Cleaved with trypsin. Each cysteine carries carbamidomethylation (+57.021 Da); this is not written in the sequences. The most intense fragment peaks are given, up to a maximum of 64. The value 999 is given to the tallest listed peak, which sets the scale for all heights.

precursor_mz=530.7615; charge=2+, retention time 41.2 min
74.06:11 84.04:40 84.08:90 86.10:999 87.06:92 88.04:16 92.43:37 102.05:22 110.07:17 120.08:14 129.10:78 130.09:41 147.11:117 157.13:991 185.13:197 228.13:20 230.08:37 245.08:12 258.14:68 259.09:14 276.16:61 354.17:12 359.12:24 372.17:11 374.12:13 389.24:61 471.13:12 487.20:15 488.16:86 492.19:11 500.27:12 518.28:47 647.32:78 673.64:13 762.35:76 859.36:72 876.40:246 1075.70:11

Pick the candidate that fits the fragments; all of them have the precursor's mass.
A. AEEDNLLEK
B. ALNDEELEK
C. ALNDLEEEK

B, peptide ALNDEELEK. Count of matched b and y ions: 3 for A, 8 for B and 6 for C.

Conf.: 0.99
Annotation: 84.04 = immonium E-H2O, 84.08 = immonium K-NH3, 86.10 = immonium L/I, 87.06 = immonium N, 88.04 = immonium D, 102.05 = immonium E, 129.10 = y(1)-H2O, 130.09 = y(1)-NH3, 147.11 = y(1), 157.13 = a(2), 185.13 = b(2), 228.13 = int(LN), 230.08 = int(ND), 245.08 = int(DE), 258.14 = y(2)-H2O, 259.09 = int(EE), 276.16 = y(2), 354.17 = int(EEL-H2O), 359.12 = int(NDE), 372.17 = int(EEL), 374.12 = int(DEE), 389.24 = y(3), 488.16 = int(NDEE), 500.27 = y(4)-H2O, 518.28 = y(4), 647.32 = y(5), 762.35 = y(6), 859.36 = y(7)-NH3, 876.40 = y(7)